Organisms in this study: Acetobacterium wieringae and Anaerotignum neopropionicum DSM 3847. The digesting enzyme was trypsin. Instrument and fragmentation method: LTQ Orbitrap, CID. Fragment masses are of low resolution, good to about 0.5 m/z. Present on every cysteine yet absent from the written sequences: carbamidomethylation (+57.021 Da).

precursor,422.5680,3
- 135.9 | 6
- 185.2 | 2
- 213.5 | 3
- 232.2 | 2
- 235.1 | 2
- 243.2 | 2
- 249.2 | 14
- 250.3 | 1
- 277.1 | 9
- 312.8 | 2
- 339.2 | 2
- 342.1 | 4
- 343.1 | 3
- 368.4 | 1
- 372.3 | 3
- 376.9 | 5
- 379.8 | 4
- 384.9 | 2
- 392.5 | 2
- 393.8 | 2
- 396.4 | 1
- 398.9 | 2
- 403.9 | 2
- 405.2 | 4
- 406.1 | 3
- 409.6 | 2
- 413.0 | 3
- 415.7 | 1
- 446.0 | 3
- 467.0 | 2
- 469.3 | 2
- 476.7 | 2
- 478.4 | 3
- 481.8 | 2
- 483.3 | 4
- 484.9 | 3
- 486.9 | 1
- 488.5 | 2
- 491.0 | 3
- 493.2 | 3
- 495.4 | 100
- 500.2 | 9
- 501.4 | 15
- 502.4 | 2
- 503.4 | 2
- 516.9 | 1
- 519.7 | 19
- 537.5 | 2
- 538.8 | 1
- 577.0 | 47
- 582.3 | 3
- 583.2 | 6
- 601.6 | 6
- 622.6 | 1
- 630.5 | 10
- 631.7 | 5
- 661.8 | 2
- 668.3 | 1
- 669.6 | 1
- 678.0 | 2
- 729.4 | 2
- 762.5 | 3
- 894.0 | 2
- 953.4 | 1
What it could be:
1. IYVKFDQPQK - 0.99
Modifications: none
Molecular formula: C60H92N14O16
Error: +0.5 ppm
Intensity explained: 53%
Bonds covered: 6 of 9
Annotation:
* 372.3 = y3
* 500.2 = y4
* 762.5 = y6
* 446.0 = y7 2+
* 495.4 = y8 2+
* 577.0 = y9 2+
* 277.1 = b2
* 483.3 = y4-NH3
* 249.2 = a2